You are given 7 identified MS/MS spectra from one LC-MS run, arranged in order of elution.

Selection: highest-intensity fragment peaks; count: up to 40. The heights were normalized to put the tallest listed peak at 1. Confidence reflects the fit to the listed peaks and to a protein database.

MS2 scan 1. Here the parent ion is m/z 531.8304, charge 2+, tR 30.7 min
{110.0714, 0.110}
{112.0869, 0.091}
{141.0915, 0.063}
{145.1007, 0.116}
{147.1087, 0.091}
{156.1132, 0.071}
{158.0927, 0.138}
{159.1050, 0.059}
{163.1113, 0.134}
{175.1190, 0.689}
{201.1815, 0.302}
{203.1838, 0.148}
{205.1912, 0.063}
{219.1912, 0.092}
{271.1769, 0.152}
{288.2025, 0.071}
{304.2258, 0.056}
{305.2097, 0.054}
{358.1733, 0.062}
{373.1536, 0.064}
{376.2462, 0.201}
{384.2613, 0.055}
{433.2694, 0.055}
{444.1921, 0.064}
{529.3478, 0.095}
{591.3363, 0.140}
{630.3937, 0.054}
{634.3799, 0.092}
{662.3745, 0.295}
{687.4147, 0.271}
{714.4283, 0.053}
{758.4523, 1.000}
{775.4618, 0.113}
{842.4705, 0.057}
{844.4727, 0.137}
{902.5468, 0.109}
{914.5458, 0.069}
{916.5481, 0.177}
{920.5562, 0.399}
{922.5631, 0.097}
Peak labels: 175.1190 is y1 +R, 288.2025 is y2 +L, 529.3478 is y5 +GAL, 630.3937 is y6 +T, 687.4147 is y7 +G, 376.2462 is b1 +[iTRAQ8plex]-A, 433.2694 is b2 +G, 591.3363 is b4 +TG, 662.3745 is b5 +A, 775.4618 is b6 +L, 158.0927 is y1-NH3, 271.1769 is y2-NH3, 384.2613 is y3-NH3, 634.3799 is a5, 112.0869 is immonium R-NH3, 305.2097 is intact tag
Proposed sequence: [iTRAQ8plex]-AGTGALLR [high, 99%]
Molecular formula: C39[13C]7H83N14[15N]O13
Monoisotopic mass: 1061.6500 Da
Bond coverage: 7 of 7

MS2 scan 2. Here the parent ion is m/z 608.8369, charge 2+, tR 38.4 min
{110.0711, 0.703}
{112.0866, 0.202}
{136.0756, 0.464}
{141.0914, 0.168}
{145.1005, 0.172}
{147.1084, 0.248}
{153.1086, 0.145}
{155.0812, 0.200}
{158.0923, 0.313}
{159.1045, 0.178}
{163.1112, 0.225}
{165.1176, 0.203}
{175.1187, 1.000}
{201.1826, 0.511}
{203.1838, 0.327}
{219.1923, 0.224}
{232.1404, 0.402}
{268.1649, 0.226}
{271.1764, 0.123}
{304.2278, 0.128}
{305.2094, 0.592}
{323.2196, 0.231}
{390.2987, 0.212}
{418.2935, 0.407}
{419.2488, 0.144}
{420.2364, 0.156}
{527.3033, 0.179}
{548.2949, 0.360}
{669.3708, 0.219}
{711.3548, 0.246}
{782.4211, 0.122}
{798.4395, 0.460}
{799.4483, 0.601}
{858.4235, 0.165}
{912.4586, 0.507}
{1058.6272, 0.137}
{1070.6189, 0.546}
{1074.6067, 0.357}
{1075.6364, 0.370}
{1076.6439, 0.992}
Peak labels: 175.1187 is y1 +R, 669.3708 is y5, 419.2488 is b1 +[iTRAQ8plex]-N, 548.2949 is b2 +E, 711.3548 is b3 +Y, 858.4235 is b4 +F, 158.0923 is y1-NH3, 271.1764 is y2-NH3, 112.0866 is immonium R-NH3, 136.0756 is immonium Y, 305.2094 is intact tag
Proposed sequence: [iTRAQ8plex]-NEYFALR [high, 99%]
Molecular formula: C49[13C]7H85N14[15N]O15
Monoisotopic mass: 1215.6555 Da
Bond coverage: 5 of 6

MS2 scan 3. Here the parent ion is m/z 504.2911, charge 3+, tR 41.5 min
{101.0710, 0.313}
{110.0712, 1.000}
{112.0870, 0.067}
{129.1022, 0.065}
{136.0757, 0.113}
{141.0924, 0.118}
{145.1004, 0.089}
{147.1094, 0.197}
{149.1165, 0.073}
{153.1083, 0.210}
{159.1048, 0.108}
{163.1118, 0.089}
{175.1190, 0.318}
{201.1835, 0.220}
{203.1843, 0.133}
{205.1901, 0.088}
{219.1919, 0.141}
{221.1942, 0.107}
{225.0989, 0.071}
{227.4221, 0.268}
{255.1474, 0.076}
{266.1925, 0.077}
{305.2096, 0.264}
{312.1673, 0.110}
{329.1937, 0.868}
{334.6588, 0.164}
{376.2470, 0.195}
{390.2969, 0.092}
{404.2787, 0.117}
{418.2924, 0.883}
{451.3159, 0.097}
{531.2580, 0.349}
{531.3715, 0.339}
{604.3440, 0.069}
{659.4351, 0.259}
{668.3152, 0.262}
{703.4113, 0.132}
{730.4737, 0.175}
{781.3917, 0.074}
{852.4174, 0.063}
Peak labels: 175.1190 is y1 +R, 329.1937 is y3 +GP, 531.2580 is y5 +SD, 668.3152 is y6 +H, 334.6588 is y6(2+), 781.3917 is y7 +L, 852.4174 is y8 +A, 418.2924 is b1 +[iTRAQ8plex]-L, 531.3715 is b2 +L, 659.4351 is b3 +Q, 730.4737 is b4 +A, 255.1474 is y2-NH3, 312.1673 is y3-NH3, 390.2969 is a1, 225.0989 is HS internal, 101.0710 is immonium Q, 110.0712 is immonium H, 112.0870 is immonium R-NH3, 305.2096 is intact tag
Proposed sequence: [iTRAQ8plex]-LLQALHSDGPR [high, 99%]
Molecular formula: C59[13C]7H111N20[15N]O19
Monoisotopic mass: 1509.8570 Da
Bond coverage: 8 of 10

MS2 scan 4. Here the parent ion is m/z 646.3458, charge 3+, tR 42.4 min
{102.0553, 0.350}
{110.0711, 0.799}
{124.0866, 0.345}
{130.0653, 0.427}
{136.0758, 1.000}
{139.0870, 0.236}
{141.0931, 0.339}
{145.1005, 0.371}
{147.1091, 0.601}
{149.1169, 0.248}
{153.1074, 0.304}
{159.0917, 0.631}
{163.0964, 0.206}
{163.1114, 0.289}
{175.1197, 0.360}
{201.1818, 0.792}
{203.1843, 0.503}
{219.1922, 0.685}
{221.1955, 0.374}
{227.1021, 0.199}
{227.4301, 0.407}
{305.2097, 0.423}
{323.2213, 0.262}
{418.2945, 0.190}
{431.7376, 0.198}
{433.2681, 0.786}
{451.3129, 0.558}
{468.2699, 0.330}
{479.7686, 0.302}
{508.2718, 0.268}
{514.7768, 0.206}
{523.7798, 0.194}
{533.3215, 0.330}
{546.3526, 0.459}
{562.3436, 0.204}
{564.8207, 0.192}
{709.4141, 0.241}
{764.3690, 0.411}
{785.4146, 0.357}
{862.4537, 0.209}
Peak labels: 175.1197 is y1 +R, 785.4146 is y7, 433.2681 is b1 +[iTRAQ8plex]-Q, 546.3526 is b2 +I, 709.4141 is b3 +Y, 102.0553 is immonium E, 136.0758 is immonium Y, 305.2097 is intact tag
Proposed sequence: [iTRAQ8plex]-QIYLSENPEEIAAR [fairly high, 90%]
Molecular formula: C78[13C]7H137N22[15N]O28
Monoisotopic mass: 1936.0209 Da
Bond coverage: 5 of 13

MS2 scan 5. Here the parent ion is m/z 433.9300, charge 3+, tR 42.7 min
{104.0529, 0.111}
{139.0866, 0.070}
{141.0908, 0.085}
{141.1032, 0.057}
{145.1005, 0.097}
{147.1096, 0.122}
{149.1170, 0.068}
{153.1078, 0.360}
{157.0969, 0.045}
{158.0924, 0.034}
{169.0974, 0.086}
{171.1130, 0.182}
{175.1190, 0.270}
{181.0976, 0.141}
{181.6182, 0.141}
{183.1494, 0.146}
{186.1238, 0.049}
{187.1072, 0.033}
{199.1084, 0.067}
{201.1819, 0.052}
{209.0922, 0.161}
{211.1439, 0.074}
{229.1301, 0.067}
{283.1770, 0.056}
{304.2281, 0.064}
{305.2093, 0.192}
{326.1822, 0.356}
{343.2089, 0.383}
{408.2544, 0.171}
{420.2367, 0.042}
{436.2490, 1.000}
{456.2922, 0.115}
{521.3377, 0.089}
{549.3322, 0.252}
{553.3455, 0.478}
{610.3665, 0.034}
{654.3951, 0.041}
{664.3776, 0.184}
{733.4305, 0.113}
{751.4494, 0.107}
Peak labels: 175.1190 is y1 +R, 343.2089 is y3 +PA, 456.2922 is y4 +L, 553.3455 is y5 +P, 654.3951 is y6 +T, 751.4494 is y7 +P, 436.2490 is b1 +[iTRAQ8plex]-M, 549.3322 is b2 +I, 158.0924 is y1-NH3, 229.1301 is y2-NH3, 326.1822 is y3-NH3, 733.4305 is y7-H2O, 408.2544 is a1, 521.3377 is a2, 141.1032 is PA-CO internal, 169.0974 is PA internal, 171.1130 is PT-CO internal, 181.0976 is PT-H2O internal, 183.1494 is IP-CO internal, 199.1084 is PT internal, 211.1439 is IP internal, 104.0529 is immonium M
Proposed sequence: [iTRAQ8plex]-MIPTPLPAR [high, 99%]
Molecular formula: C52[13C]7H102N15[15N]O14S
Monoisotopic mass: 1298.7687 Da
Bond coverage: 7 of 8

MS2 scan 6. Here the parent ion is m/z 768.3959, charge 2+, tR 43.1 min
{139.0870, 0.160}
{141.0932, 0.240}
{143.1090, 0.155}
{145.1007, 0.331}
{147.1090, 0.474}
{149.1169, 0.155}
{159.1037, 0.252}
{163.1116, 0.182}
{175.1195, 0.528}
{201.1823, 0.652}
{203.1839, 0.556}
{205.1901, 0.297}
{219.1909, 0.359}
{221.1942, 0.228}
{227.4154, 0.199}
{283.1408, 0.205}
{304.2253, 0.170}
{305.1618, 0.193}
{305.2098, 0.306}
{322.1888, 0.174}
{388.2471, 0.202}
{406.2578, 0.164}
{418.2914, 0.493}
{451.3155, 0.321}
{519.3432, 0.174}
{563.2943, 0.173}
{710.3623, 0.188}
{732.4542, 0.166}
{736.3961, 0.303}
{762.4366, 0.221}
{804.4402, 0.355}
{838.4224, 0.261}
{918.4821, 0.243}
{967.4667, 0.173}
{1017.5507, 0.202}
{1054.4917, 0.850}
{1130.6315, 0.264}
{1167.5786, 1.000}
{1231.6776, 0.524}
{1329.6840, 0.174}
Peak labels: 175.1195 is y1 +R, 322.1888 is y2 +F, 418.2914 is b1 +[iTRAQ8plex]-I, 762.4366 is b4 +SEQ, 305.1618 is y2-NH3, 563.2943 is y5-CH4SO, 710.3623 is y6-CH4SO, 838.4224 is y7-CH4SO, 967.4667 is y8-CH4SO, 1054.4917 is y9-CH4SO, 736.3961 is prec-CH4SO(2+)
Proposed sequence: [iTRAQ8plex]-ISEQFSAM[Oxidation]FR [fairly high, 90%]
Molecular formula: C61[13C]7H106N17[15N]O20S
Monoisotopic mass: 1534.7757 Da
Bond coverage: 4 of 9
Probably mixed in: [iTRAQ8plex]-TLVNPANVTFR/2 at m/z 768.44, with 519.3432 is b2, 732.4542 is b4, 804.4402 is y7, 918.4821 is y8, 1017.5507 is y9, 1130.6315 is y10

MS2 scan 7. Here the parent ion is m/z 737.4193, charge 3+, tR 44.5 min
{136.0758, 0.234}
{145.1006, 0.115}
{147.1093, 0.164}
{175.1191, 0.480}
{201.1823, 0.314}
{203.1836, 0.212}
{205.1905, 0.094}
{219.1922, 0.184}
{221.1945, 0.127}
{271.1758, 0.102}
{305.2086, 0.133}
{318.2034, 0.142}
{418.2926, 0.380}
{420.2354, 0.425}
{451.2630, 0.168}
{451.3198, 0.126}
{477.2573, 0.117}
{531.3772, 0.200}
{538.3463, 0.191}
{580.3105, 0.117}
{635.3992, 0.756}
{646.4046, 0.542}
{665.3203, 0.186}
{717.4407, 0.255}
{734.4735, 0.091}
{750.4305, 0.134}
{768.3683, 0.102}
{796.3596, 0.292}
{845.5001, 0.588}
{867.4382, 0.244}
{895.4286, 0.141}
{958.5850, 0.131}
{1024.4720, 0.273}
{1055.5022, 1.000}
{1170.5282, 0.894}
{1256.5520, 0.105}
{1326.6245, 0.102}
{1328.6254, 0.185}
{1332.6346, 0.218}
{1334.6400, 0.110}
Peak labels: 451.3198 is y1 +K[iTRAQ8plex], 538.3463 is y2 +S, 635.3992 is y3 +P, 318.2034 is y3(2+), 750.4305 is y4 +D, 418.2926 is b1 +[iTRAQ8plex]-L, 531.3772 is b2 +L, 646.4046 is b3 +D, 717.4407 is b4 +A, 845.5001 is b5 +Q, 958.5850 is b6 +L, 305.2086 is intact tag
Proposed sequence: [iTRAQ8plex]-LLDAQLSTGGTVDPSK[iTRAQ8plex] [high, 99%]
Molecular formula: C82[13C]14H164N24[15N]2O32
Monoisotopic mass: 2209.2415 Da
Bond coverage: 10 of 15
Probably mixed in: [iTRAQ8plex]-DGMGMVEYLR/2 at m/z 737.87, with 175.1191 is y1, 451.2630 is y3, 477.2573 is b2, 665.3203 is b4, 796.3596 is b5, 867.4382 is y7, 895.4286 is b6, 1024.4720 is b7, 1055.5022 is y9

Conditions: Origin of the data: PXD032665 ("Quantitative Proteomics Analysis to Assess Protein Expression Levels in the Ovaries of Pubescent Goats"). The sample comes from Capra hircus. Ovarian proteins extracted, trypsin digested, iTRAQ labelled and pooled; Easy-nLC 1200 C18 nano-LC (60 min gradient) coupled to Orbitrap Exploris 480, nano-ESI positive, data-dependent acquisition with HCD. For digestion, trypsin was used.